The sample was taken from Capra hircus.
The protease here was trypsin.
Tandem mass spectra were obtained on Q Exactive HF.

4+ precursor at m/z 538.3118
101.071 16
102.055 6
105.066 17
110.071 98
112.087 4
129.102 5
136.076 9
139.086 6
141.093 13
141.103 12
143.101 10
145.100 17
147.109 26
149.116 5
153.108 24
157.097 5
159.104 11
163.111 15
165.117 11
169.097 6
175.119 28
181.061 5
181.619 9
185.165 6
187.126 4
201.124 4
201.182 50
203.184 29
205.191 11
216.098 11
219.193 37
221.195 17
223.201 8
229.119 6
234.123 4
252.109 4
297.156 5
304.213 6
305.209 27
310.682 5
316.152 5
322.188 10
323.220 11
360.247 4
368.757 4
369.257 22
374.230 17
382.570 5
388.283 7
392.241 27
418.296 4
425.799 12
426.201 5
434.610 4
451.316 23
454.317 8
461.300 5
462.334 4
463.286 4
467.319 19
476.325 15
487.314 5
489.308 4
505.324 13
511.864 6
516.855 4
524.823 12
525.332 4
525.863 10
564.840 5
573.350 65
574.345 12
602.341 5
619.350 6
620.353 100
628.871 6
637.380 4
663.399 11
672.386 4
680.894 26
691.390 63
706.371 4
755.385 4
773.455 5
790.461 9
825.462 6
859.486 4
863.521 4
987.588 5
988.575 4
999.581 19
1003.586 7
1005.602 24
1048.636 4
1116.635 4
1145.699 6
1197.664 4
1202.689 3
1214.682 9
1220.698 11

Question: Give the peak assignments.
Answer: 175.119 -> y1 +R, 304.213 -> y2^2 +K[iTRAQ8plex], 489.308 -> y5^2 +QEL, 1048.636 -> y6 +A, 524.823 -> y6^2, 1145.699 -> y7 +P, 573.350 -> y7^2, 382.570 -> y7^3, 637.380 -> y8^2 +Q, 680.894 -> y9^2 +S, 392.241 -> b1 +[iTRAQ8plex]-S, 505.324 -> b2 +L, 620.353 -> b3 +D, 691.390 -> b4 +A, 790.461 -> b5 +V, 988.575 -> b13^2, 564.840 -> y7-NH3^2, 628.871 -> y8-NH3^2, 672.386 -> y9-NH3^2, 487.314 -> b2-H2O, 602.341 -> b3-H2O, 859.486 -> b6-H2O, 663.399 -> a4, 297.156 -> QPA internal, 426.201 -> PAQE internal, 101.071 -> imm(Q), 102.055 -> imm(E), 112.087 -> imm(R-NH3)

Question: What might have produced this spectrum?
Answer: [iTRAQ8plex]-SLDAVSQPAQELK[iTRAQ8plex]R
ID confidence: near certain

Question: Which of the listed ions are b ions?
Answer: b1, b2, b3, b4, b5 and b13.

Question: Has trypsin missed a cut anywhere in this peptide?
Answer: No cut occurred after K13, so the count is 1.

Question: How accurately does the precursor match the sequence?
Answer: -6.3 ppm, based on a calculated m/z of 538.3152.

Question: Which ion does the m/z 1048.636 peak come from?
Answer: The annotation at m/z 1048.636 is y6, which stands for the last 6 residues (AQELKR), charge 1+.